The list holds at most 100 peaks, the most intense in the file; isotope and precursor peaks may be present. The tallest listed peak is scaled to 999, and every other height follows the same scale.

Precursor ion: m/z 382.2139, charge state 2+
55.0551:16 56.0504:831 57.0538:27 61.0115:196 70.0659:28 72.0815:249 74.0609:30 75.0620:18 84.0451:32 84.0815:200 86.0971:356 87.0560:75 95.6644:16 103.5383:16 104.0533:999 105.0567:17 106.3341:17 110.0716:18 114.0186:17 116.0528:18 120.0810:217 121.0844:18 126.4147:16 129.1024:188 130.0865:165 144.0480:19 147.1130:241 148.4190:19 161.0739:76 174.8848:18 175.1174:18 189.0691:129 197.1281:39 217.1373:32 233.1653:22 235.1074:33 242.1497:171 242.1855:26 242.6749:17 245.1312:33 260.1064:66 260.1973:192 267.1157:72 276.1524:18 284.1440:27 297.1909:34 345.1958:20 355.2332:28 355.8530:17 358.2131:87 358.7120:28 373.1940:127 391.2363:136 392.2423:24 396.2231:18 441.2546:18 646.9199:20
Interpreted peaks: 104.0533 = Imm-M | 86.0971 = Imm-L/I | 147.1130 = y1 | 84.0815 = Imm-K-NH3 | 260.1973 = y2 | 129.1024 = y1-H2O | 242.1497 = internal GAL | 130.0865 = y1-NH3 | 391.2363 = y3 | 189.0691 = b2 | 373.1940 = b4 | 358.2131 = internal LML | 161.0739 = a2 | 260.1064 = b3 | 245.1312 = internal LM | 217.1373 = internal LM-CO | 242.1855 = y2-H2O | 392.2423 = y3 M+1 | 345.1958 = a4 | 105.0567 = Imm-M M+1
ID: MGALMLK, probable
Mods: none; Formula: C33H62N8O8S2; Calculated monoisotopic mass: 762.4132 Da; Error: +0.1 ppm; Explained intensity: 59%; Bond coverage: 5 of 6; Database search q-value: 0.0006; Protein: Phosphate acyltransferase (plsX, O24993); Measured neutral mass: 762.413 Da; Order not fixed by the main ion series: M1-G2

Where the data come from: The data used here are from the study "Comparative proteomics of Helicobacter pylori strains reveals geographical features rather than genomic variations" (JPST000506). The study profiles the whole proteomes of 7 Helicobacter pylori strains by LC-MS/MS. It searches the data against a non-redundant tryptic peptide database built from 52 sequenced H. pylori genomes, so that strains without a sequenced genome can also be analysed. Strains are clustered by proteome profile and compared with genome-based clustering, and phosphorylation sites are identified. Sample conditions: organism: Helicobacter pylori. Cleavage enzyme: trypsin.